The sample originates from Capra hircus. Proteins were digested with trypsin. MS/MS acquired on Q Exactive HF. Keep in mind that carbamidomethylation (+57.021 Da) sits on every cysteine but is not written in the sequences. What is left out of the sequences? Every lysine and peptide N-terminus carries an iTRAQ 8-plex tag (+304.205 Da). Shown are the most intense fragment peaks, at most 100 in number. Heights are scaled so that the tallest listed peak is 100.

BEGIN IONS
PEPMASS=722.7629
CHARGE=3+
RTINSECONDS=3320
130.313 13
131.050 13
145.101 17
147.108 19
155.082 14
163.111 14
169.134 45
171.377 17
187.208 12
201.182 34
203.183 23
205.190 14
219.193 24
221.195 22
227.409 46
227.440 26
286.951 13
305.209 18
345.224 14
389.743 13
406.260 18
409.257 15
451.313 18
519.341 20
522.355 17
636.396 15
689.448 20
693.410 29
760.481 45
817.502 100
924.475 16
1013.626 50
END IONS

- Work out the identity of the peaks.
  155.082 is int. GP, 305.209 is intact tag, 406.260 is b1, 451.313 is y1, 519.341 is b2, 522.355 is y2, 636.396 is y3, 689.448 is b4, 693.410 is y4, 760.481 is b5, 817.502 is b6, 1013.626 is b8

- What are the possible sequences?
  {"TILGAGPVLEAFGNAK": "99%"}

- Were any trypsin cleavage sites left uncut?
  No, none.

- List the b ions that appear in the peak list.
  b1, b2, b4, b5, b6 and b8.

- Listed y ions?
  y1, y2, y3 and y4.

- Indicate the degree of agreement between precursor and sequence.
  The deviation from the calculated m/z of 722.7629 is 0.0 ppm.